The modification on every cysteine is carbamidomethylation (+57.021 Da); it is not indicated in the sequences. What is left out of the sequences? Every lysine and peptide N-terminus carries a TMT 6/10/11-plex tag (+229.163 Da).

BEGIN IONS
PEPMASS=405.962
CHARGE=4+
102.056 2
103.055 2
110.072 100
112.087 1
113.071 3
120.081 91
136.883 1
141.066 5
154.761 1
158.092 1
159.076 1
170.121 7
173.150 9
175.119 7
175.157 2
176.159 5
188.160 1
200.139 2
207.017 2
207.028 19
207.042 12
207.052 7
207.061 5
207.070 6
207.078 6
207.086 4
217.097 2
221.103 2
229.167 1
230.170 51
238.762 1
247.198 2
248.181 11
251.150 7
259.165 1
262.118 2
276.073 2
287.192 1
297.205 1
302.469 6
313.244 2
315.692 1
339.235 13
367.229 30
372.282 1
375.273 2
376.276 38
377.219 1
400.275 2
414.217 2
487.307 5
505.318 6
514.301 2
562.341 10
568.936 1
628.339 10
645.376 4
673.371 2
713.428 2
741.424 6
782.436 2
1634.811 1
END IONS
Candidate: HFNIHT(+79.97)GEK
Confidence in the match: 0.99
Other contenders: n/a
Modified residues: phosphorylation on T6
Theoretical neutral mass: 1619.8227 Da
Intensity explained: 71%
Bonds covered: 7 of 8
Organism: Homo sapiens
Observed mass: 1619.819 Da
Identified fragments: 376.276 [y1], 505.318 [y2], 562.341 [y3], 367.229 [b1], 514.301 [b2], 628.339 [b3], 741.424 [b4], 487.307 [y2-18], 645.376 [y4-98], 782.436 [y5-98], 339.235 [a1], 713.428 [a4], 251.150 [int(IH)], 262.118 [int(FN)], 102.056 [immonium E], 110.072 [immonium H], 120.081 [immonium F], 230.170 [cleaved tag]

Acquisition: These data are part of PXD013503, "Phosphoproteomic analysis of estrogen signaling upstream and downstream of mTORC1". The sample was obtained from Homo sapiens. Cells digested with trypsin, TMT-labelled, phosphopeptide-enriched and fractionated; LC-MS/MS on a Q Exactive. The sample: strain: MCF-7; material: cells; mixed conditions: estrogen; estrogen plus rapamycin. Instrument for these spectra: Q Exactive.